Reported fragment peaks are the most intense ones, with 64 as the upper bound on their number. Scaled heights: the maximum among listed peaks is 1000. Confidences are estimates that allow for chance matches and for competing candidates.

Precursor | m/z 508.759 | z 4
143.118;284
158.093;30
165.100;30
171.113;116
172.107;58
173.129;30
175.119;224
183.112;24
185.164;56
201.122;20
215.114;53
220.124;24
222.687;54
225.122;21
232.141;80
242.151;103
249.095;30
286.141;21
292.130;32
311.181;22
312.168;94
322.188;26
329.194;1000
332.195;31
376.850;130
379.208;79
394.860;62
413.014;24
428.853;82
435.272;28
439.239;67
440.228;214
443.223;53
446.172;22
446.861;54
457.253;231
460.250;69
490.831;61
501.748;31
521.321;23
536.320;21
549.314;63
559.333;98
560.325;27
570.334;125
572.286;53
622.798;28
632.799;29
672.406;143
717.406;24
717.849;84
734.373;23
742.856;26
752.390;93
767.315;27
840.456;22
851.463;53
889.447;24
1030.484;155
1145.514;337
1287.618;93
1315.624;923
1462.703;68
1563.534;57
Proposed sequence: AVIQHPSHC[Carbamidomethyl]LD[Carbamidomethyl]FLQPGR (80%); or AVIQHPSH[Carbamidomethyl]C[Carbamidomethyl]LDFLQPGR (5%)
These differ only in where the modification sits.
Assignments (best match): a2+ = 143.12, y1-NH3+ = 158.09, y3++ = 165.10, b2+ = 171.11, y1+ = 175.12, y2-NH3+ = 215.11, y2+ = 232.14, int IQ = 242.15, int LD[Carbamidomethyl] = 286.14, y3-H2O+ = 311.18, y3-NH3+ = 312.17, y3+ = 329.19, int IQH = 379.21, y4-H2O+ = 439.24, y4-NH3+ = 440.23, int C[Carbamidomethyl]LD[Carbamidomethyl] = 446.17, y4+ = 457.25, a5+ = 521.32, b5+ = 549.31, y5+ = 570.33, b10++ = 572.29, y6+ = 717.41, int PSHC[Carbamidomethyl]LD[Carbamidomethyl] = 767.32, y7+ = 889.45, b9+ = 1030.48, b11+ = 1315.62, b12+ = 1462.70

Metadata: Organism: Verticillium dahliae JR2. Sample details: strain: JR2; material: mycelium; medium: simulated xylem medium; time: 2 days; extract: GFP pull-down eluate. Digest: trypsin. The instrument in this experiment was Q Exactive HF. Processing: isotope clusters collapsed and converted to charge 1; other peaks left as measured.